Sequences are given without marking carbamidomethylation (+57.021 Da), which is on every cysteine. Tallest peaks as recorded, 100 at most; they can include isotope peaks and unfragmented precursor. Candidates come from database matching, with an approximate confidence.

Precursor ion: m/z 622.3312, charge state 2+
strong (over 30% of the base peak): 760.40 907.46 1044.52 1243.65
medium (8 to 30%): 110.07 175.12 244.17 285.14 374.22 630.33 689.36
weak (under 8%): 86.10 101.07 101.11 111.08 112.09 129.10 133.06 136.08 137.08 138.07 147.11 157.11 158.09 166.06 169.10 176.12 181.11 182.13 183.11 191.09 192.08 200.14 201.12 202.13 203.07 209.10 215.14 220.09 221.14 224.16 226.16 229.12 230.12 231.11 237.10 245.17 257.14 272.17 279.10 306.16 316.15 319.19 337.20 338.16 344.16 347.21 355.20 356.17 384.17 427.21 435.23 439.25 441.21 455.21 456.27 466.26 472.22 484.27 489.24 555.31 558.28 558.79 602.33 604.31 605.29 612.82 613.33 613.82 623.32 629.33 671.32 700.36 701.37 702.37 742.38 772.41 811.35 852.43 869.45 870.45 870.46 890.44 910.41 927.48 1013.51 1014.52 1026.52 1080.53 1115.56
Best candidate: KAHFASLDAQR
Match probability: 99%
Formula: C54H86N18O16; Monoisotopic mass: 1242.6469 Da; Share of listed intensity explained: 76%; Backbone bonds with an ion: 9 of 10; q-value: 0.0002; Taxon: Streptomyces rimosus; Precursor neutral mass: 1242.648 Da; Order taken from the database: A9-Q10
Fragment ions: 86.10 = imm(L/I), 101.07 = imm(Q), 101.11 = a1, 110.07 = imm(H), 111.08 = imm(H)+i, 112.09 = imm(R-17), 157.11 = y1-18, 158.09 = y1-17, 175.12 = y1, 176.12 = y1+i, 181.11 = int(AH-28), 182.13 = b2-18, 183.11 = b2-17, 200.14 = b2, 201.12 = int(SL), 202.13 = int(SL)+i, 209.10 = int(AH), 229.12 = int(LD), 230.12 = int(LD)+i, 257.14 = int(HF-28), 285.14 = int(HF), 316.15 = int(SLD), 319.19 = b3-18, 337.20 = b3, 374.22 = y3, 427.21 = b8-17(2+), 456.27 = a4, 466.26 = b4-18, 484.27 = b4, 489.24 = y4, 555.31 = b5, 558.28 = y10(2+), 602.33 = y5, 613.33 = parent-18(2+), 613.82 = parent-18(2+)+i, 689.36 = y6, 742.38 = y7-18, 760.40 = y7, 870.45 = b8, 890.44 = y8-17, 907.46 = y8, 1026.52 = y9-18, 1044.52 = y9, 1115.56 = y10, 1243.65 = parent

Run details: Sample from Streptomyces rimosus subsp. rimosus. Sample details: material: cells. Peptides were generated by digestion with trypsin. Instrument: Q Exactive HF. Fragment peaks have been charge-reduced to 1+ wherever their charge could be determined.